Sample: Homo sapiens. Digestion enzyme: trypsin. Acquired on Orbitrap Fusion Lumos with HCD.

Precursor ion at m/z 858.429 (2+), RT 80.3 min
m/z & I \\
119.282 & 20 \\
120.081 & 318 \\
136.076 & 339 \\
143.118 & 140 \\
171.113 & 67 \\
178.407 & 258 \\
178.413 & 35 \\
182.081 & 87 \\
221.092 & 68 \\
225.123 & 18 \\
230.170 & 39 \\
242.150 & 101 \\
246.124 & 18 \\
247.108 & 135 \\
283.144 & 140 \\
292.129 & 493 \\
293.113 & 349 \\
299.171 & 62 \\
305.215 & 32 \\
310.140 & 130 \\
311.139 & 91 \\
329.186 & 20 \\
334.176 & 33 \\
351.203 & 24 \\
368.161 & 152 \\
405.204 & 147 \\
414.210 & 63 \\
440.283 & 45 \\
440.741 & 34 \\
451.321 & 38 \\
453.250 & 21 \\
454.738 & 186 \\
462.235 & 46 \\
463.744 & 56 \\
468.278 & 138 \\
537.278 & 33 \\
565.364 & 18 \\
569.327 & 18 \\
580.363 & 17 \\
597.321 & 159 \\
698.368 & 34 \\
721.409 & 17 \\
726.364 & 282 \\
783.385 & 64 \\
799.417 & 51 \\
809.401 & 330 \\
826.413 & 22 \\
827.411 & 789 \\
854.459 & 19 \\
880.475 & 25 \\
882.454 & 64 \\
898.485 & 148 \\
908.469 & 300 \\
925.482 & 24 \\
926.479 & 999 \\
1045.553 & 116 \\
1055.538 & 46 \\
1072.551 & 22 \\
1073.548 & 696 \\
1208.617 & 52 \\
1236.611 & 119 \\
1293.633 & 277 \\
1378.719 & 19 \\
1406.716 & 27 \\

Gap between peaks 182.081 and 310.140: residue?
The residue mass of glutamine (Q) is 128.059, which matches the gap of 128.059.

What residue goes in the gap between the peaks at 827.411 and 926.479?
The residue matching the gap of 99.068 is valine (V), residue mass 99.068.

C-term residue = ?
Y, tyrosine.

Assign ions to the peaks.
182.081 is y_1 +Y, 310.140 is y_2 +Q, 468.278 is b_1 +[+304.2071]-Y, 597.321 is b_2 +E, 726.364 is b_3 +E, 827.411 is b_4 +T, 926.479 is b_5 +V, 1073.548 is b_6 +F, 1236.611 is b_7 +Y, 1293.633 is b_8 +G, 1406.716 is b_9 +L, 292.129 is y_2-H2O, 293.113 is y_2-NH3, 462.235 is y_4-H2O, 809.401 is b_4-H2O, 908.469 is b_5-H2O, 1055.538 is b_6-H2O, 440.283 is a_1, 569.327 is a_2, 698.368 is a_3, 799.417 is a_4, 898.485 is a_5, 1045.553 is a_6, 1208.617 is a_7, 1378.719 is a_9, 143.118 is int. GL-CO, 171.113 is int. GL, 221.092 is int. YG, 242.150 is int. LQ, 283.144 is int. FY-CO, 299.171 is int. GLQ, 311.139 is int. FY, 334.176 is int. YGL, 368.161 is int. FYG, 120.081 is imm. F, 136.076 is imm. Y, 305.215 is tag ion

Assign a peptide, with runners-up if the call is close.
[+304.2071]-YEETVFYGLQY
Assignment confidence: confident, 99%
Alternatives: n/a

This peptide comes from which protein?
Nicotinamide phosphoribosyltransferase (NAMPT, P43490), residues 54 to 64.

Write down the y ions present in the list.
y1 and y2.